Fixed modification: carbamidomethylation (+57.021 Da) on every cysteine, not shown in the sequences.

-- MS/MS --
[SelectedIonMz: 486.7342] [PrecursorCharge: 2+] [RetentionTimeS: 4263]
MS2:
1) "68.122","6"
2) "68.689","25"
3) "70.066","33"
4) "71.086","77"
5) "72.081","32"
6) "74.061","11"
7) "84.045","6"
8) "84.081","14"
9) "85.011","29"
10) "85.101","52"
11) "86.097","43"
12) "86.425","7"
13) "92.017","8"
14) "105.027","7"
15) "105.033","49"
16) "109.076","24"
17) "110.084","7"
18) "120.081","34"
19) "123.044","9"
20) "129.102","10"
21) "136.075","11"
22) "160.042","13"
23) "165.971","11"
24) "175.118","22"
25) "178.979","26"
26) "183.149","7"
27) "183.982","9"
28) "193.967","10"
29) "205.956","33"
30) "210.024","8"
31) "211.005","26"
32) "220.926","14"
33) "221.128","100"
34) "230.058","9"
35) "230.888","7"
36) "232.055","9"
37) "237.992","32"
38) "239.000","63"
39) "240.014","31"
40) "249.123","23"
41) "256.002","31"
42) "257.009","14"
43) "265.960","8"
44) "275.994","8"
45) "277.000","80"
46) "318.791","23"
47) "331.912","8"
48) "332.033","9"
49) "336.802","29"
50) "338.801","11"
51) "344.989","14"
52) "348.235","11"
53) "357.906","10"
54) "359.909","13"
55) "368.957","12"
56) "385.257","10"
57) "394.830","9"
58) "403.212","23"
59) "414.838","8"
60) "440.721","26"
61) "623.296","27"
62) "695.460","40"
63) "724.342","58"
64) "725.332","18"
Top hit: TFTGYPMR
Confidence in the match: 90%
Alternatives: none found
Molecular formula: C44H65N11O12S | Precursor error: +0.4 ppm | Bonds covered: 4 of 7 | Measured neutral mass: 971.454 Da | Stretches of unproven order: T1-F2, G4-Y5, P6-M7
Ion assignments: 175.118 y1, 403.212 y3, 623.296 y5, 724.342 y6, 249.123 b2, 74.061 a1, 221.128 a2, 70.066 imm. P, 120.081 imm. F, 136.075 imm. Y

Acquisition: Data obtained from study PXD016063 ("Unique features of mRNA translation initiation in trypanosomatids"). The study covers Leishmania tarentolae and Trypanosoma cruzi strain CL Brener. Enzymatic digestion was performed using trypsin. Run on Q Exactive.